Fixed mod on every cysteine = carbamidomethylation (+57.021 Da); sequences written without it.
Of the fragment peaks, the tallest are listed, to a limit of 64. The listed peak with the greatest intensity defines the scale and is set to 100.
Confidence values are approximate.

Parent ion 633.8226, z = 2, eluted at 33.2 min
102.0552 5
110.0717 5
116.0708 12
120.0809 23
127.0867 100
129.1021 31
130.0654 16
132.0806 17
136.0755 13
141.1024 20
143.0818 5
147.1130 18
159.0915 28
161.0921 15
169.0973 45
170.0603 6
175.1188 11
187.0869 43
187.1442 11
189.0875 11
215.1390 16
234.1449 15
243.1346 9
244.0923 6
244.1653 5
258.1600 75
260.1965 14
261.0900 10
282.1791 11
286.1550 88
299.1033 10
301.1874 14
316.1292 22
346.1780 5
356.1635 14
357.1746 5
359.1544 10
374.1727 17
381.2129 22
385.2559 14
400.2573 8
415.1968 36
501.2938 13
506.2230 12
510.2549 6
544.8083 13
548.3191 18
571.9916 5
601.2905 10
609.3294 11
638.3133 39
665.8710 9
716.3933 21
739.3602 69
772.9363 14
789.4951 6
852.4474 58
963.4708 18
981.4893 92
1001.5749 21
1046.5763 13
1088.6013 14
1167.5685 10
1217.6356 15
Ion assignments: 147.1130 -> y1+ +K, 234.1449 -> y2+ +S, 381.2129 -> y3+ +F, 510.2549 -> y4+ +E, 638.3133 -> y6+ +GA, 739.3602 -> y7+ +T, 852.4474 -> y8+ +I, 981.4893 -> y9+ +E, 1167.5685 -> y10+ +W, 286.1550 -> b2+ +VW, 415.1968 -> b3+ +E, 129.1021 -> y1-H2O+, 963.4708 -> y9-H2O+, 258.1600 -> a2+, 187.1442 -> int(IT-CO), 215.1390 -> int(IT), 243.1346 -> int(EI), 316.1292 -> int(WE), 359.1544 -> int(TGAE), 102.0552 -> imm E, 120.0809 -> imm F, 159.0915 -> imm W
Putative IDs: {"VWEITGAEFSK": 0.99}
Monoisotopic mass: 1265.6292 Da
Explained intensity: 52%
Backbone bonds with an ion: 9 of 10
Protein's organism: Homo sapiens
Precursor neutral mass: 1265.631 Da

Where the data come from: The sample material stems from Homo sapiens. Conditions of this sample: run type: fraction series; strain: Hep3B; material: cells; health: hepatocellular carcinoma; method: Q Exactive, data-dependent LC-MS/MS; fraction: fraction 8. Tandem mass spectra were obtained by HCD.